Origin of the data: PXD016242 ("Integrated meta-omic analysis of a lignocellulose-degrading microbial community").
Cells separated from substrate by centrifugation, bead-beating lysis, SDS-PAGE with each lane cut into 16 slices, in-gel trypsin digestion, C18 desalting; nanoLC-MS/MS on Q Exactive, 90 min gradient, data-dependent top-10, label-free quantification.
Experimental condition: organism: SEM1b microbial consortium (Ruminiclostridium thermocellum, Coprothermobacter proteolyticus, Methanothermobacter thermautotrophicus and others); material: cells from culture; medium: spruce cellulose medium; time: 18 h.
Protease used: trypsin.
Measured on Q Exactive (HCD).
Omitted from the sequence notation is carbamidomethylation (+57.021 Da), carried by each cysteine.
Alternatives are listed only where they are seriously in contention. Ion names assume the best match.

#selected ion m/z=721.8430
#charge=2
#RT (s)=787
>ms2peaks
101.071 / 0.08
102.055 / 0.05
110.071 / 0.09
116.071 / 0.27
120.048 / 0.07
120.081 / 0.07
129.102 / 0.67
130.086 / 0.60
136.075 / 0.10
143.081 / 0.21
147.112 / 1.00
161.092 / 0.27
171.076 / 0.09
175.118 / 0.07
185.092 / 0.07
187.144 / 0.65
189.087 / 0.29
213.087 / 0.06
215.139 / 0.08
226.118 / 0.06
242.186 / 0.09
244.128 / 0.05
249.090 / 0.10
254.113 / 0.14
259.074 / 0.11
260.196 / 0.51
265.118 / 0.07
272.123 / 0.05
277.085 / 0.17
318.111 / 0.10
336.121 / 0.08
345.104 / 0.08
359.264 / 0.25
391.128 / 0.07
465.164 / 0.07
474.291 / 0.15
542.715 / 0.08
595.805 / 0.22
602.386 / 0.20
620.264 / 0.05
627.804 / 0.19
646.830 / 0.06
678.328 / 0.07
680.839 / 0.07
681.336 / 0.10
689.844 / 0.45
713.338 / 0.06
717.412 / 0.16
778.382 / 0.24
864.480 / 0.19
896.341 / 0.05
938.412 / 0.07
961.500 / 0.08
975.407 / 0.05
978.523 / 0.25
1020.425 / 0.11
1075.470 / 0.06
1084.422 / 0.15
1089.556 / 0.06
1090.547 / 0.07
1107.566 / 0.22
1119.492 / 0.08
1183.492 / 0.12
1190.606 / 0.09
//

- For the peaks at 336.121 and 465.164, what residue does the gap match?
  The spacing comes out at 129.043. That corresponds to glutamate (E), residue mass 129.043.

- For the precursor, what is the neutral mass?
  By the relation M = (m/z − 1.00728) × 2, M is 1441.671 Da.

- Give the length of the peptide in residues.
  12 residues long.

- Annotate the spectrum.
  {"147.11": "y1 +K", "260.20": "y2 +L", "359.26": "y3 +V", "474.29": "y4 +D", "602.39": "y5 +K", "717.41": "y6 +D", "864.48": "y7 +F", "978.52": "y8 +N", "1107.57": "y9 +E", "627.80": "y10^2+ +M[Oxidation]", "678.33": "y11^2+ +T", "189.09": "b2 +ST", "336.12": "b3 +M[Oxidation]", "465.16": "b4 +E", "1084.42": "b9", "542.72": "b9^2+", "1183.49": "b10 +V", "129.10": "y1-H2O", "130.09": "y1-NH3", "242.19": "y2-H2O", "961.50": "y8-NH3", "1089.56": "y9-H2O", "1090.55": "y9-NH3", "1190.61": "y10-CH4SO", "595.81": "y10-CH4SO^2+", "171.08": "b2-H2O", "272.12": "b3-CH4SO", "318.11": "b3-H2O", "1020.43": "b9-CH4SO", "1119.49": "b10-CH4SO", "161.09": "a2", "689.84": "p-CH4SO^2+", "244.13": "internal DK", "249.09": "internal TM[Oxidation]", "259.07": "internal M[Oxidation]E-H2O", "277.09": "internal M[Oxidation]E", "391.13": "internal M[Oxidation]EN", "102.06": "immonium E", "120.08": "immonium F"}

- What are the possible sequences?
    STM[Oxidation]ENFDKDVLK (99%)

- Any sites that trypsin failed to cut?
  The chain stayed uncut after K8, which makes 1.

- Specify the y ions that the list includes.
  y1, y2, y3, y4, y5, y6, y7, y8, y9, y10 and y11.